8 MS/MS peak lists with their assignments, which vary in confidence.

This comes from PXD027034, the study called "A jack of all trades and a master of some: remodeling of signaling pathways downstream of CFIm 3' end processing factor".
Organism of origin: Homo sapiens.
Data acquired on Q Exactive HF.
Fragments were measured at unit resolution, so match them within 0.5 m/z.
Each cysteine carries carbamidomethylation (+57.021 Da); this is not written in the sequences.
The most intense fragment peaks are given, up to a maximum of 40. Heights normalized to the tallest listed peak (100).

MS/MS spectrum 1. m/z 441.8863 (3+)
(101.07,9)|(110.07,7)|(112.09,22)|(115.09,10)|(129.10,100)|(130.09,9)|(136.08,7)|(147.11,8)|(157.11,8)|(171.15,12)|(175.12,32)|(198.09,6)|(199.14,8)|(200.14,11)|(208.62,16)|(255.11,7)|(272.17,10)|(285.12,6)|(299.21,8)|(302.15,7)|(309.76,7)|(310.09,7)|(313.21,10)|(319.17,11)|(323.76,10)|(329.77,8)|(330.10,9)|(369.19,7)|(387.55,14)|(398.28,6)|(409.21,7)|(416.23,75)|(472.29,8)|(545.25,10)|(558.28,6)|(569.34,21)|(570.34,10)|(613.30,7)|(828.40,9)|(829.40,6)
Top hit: unidentified

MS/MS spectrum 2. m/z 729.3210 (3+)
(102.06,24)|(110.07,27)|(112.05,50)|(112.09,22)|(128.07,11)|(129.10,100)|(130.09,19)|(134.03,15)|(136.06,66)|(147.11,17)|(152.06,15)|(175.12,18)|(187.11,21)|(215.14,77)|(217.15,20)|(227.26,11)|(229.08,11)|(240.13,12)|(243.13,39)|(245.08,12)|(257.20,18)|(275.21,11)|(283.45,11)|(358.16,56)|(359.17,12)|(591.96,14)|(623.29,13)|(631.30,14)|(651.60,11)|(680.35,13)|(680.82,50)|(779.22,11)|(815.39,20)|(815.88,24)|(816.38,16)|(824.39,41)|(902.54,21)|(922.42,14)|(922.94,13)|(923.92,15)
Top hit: unknown

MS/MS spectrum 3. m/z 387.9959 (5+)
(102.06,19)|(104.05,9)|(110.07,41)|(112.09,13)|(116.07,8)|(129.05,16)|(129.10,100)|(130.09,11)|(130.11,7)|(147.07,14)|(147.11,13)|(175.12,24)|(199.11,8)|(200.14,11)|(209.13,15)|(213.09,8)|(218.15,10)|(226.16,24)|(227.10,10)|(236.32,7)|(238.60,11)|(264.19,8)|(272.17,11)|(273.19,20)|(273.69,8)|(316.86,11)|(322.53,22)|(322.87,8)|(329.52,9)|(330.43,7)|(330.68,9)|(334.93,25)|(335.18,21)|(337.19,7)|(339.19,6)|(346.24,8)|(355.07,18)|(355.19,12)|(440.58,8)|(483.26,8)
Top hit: unassigned

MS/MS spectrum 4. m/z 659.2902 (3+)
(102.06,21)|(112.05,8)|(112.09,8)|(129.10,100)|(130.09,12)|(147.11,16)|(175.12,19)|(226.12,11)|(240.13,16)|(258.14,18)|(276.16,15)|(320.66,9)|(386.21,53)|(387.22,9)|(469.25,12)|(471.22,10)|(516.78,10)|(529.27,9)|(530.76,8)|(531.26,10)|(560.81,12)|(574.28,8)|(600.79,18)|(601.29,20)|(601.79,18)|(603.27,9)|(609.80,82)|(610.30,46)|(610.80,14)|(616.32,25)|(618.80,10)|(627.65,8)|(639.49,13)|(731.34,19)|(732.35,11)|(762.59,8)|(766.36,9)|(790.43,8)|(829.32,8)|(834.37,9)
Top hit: RQEEITM[Oxidation]QSRES[Phospho]ETR
P(correct): 50%
Lower-ranked matches: RQEEITM[Oxidation]QS[Phospho]RESETR - 25%; RQEEITM[Oxidation]QSRESET[Phospho]R - 10%; other - 15%
Too few site-determining ions to place the modification firmly.
Fragment assignments (best match): 175.12: y1 | 276.16: y2 | 609.80: y9++ | 516.78: b8++ | 258.14: y2-H2O | 603.27: y5-H3PO4 | 129.10: a1 | 386.21: a3

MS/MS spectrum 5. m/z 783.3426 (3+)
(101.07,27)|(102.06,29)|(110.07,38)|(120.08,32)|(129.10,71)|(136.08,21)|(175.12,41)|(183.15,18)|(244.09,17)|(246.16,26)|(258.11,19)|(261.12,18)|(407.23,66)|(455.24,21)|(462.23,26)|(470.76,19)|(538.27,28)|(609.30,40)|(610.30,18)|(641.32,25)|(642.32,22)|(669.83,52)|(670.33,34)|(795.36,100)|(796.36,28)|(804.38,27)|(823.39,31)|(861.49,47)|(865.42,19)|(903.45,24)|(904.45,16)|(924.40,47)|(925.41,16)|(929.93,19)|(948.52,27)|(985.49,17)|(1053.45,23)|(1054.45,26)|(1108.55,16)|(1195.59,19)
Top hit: no reliable match

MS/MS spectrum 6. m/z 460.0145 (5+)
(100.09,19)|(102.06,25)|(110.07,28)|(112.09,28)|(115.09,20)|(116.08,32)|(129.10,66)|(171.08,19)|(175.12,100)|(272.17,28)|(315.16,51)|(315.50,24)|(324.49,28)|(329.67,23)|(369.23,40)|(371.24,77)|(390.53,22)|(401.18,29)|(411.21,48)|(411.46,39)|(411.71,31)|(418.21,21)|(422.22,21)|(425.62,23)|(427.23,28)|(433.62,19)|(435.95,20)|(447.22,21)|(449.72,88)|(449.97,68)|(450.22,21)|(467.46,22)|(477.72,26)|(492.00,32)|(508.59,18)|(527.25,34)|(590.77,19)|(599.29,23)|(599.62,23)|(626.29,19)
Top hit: none found

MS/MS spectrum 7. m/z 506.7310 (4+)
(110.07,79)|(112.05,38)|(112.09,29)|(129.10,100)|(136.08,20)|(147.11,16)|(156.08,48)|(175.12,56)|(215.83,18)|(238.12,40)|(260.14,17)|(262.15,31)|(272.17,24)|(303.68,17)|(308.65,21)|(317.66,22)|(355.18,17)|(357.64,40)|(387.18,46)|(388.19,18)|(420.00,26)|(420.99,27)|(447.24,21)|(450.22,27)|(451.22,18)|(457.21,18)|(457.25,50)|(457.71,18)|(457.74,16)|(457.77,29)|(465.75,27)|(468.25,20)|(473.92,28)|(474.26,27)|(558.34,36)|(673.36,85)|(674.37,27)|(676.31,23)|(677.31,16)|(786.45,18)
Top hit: not identified

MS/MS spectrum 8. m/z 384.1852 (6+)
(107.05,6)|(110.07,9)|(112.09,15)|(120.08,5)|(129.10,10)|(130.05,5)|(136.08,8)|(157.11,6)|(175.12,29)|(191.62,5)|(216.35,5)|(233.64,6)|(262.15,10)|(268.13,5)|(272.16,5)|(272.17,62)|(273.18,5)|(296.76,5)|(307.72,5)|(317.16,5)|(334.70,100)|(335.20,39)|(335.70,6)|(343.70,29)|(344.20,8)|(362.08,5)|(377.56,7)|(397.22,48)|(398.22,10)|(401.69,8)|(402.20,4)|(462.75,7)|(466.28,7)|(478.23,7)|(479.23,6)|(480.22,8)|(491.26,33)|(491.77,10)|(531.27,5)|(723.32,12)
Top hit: no peptide assigned